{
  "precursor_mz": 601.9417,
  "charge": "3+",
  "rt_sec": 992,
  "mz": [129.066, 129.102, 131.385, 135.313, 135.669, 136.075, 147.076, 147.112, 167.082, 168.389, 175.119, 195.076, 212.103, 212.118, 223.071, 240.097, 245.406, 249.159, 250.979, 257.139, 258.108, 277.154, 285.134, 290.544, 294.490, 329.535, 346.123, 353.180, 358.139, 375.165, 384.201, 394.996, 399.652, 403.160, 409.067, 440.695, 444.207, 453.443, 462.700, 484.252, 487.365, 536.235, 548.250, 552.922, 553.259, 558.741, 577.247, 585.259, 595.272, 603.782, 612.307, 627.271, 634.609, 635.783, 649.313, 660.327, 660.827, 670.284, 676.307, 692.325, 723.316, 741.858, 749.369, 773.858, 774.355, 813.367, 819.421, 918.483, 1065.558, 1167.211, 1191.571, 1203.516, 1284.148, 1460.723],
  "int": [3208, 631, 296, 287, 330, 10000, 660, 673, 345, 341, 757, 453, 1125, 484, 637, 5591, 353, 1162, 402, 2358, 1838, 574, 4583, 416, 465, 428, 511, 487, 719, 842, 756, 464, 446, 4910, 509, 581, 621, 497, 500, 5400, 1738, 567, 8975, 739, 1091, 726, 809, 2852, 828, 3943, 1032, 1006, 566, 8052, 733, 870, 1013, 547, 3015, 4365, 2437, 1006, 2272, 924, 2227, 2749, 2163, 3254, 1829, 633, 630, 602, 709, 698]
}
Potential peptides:
  EQYLTNNQHQPM[Oxidation]ER (99%)
Modifications: oxidation on M12
Theoretical neutral mass: 1802.8006 Da
Precursor error: +1.5 ppm
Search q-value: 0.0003
Species: Candidatus Thiodictyon
Precursor neutral mass: 1802.803 Da
Stretches of unproven order: E1-Q2, N6-Q8, P11-E13
Peak annotations: 136.075: Imm-Y; 175.119: y1; 240.097: b2-H2O; 249.159: int YL-CO; 258.108: b2; 277.154: int YL; 403.160: b3-H2O; 462.700: y7-NH3^2; 484.252: y4-CH4SO; 548.250: y4; 553.259: y9-CH4SO^2; 585.259: y9^2; 603.782: y10-CH4SO^2; 612.307: y5-CH4SO; 627.271: y10-NH3^2; 635.783: y10^2; 660.327: y11-CH4SO^2; 660.827: y11-CH4SO^2 13C; 676.307: y5; 692.325: y11^2; 741.858: y12-CH4SO^2; 749.369: y6-CH4SO; 773.858: y12^2; 813.367: y6
Likely co-fragmented peptide: HFVAVSTNAEK (2+, m/z 601.81): 147.112: y1; 285.134: b2; 384.201: b3; 649.313: y6; 819.421: y8; 918.483: y9; 1065.558: y10

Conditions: The biological material was derived from Candidatus Thiodictyon syntrophicum str. Cad16. Conditions of this sample: strain: Cad16T; genome: GCA_002813775.1; material: cells from in situ dialysis bag culture; medium: autotrophic Pfennig's medium II; setting: Lake Cadagno chemocline, in situ. Proteins were subjected to digestion with trypsin. Run on Q Exactive, fragmented with HCD.